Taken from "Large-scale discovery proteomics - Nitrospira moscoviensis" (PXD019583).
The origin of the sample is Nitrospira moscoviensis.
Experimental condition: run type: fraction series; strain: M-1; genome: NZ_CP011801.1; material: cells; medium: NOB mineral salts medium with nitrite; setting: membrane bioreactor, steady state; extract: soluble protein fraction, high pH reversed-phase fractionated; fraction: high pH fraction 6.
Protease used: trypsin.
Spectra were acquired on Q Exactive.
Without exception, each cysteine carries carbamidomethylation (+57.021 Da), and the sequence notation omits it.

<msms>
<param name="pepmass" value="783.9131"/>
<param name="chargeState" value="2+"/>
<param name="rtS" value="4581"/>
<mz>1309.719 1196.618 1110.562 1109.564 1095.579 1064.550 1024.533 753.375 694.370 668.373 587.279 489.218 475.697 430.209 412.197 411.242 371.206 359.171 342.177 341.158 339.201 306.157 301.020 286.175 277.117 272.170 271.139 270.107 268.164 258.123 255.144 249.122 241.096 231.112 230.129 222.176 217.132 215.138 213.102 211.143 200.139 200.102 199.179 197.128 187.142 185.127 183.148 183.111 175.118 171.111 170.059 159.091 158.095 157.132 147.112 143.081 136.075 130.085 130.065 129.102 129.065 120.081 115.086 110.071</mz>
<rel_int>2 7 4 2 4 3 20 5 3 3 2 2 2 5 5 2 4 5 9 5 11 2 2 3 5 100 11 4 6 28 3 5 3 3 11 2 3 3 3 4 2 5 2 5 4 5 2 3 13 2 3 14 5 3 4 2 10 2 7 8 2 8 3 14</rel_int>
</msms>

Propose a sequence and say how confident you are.
WAITAPLQVEADPR
Probability correct: 0.99

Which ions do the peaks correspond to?
y1 175.118; y2 272.170; y5 587.279; y9 1024.533; y10 1095.579; y11 1196.618; y12 1309.719; b2 258.123; b3 371.206; y1-NH3 158.095; y2-NH3 255.144; a2 230.129; int AI-CO 157.132; int PL-CO 183.148; int AI 185.127; int IT-CO 187.142; int IT-H2O 197.128; int PL 211.143; int IT 215.138; int AIT-H2O 268.164; int AIT 286.175; int PLQ 339.201; Imm-W 159.091

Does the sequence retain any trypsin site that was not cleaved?
It has none.

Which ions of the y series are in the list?
y1, y2, y5, y9, y10, y11 and y12.